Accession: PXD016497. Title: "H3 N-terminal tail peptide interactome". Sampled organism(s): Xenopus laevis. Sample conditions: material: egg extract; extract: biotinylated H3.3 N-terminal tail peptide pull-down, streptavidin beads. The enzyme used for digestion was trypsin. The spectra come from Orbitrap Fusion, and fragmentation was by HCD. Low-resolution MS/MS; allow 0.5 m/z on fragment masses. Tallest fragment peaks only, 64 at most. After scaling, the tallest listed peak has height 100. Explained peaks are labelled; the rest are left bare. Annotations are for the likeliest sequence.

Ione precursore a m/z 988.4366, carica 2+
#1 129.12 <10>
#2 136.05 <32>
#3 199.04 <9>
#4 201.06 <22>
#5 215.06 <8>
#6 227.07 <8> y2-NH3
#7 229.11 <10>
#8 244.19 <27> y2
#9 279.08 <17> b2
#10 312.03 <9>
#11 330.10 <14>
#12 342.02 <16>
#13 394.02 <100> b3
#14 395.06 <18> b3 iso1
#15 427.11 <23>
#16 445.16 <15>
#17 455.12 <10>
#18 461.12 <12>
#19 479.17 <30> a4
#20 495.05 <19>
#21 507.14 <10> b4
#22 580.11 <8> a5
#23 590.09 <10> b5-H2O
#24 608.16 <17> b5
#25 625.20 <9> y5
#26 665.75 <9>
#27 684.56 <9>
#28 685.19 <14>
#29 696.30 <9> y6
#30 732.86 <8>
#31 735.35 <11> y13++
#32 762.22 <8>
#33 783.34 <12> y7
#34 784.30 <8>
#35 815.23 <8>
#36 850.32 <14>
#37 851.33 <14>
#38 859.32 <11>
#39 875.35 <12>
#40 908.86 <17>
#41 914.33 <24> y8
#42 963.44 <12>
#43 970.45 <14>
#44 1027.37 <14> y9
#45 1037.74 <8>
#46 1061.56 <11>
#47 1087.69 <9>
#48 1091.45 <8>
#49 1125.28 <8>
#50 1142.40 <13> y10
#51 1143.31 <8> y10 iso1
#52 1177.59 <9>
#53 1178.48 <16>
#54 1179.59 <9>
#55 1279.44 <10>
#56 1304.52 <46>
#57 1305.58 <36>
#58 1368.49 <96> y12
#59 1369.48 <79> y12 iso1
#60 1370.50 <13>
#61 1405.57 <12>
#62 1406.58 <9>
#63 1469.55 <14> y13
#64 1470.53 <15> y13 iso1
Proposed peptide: YDDITPEDIMSAAM(ox)YPK, 0.99
Precursor mass error: -0.2 ppm
Bonds covered: 11 of 16
Observed mass: 1974.859 Da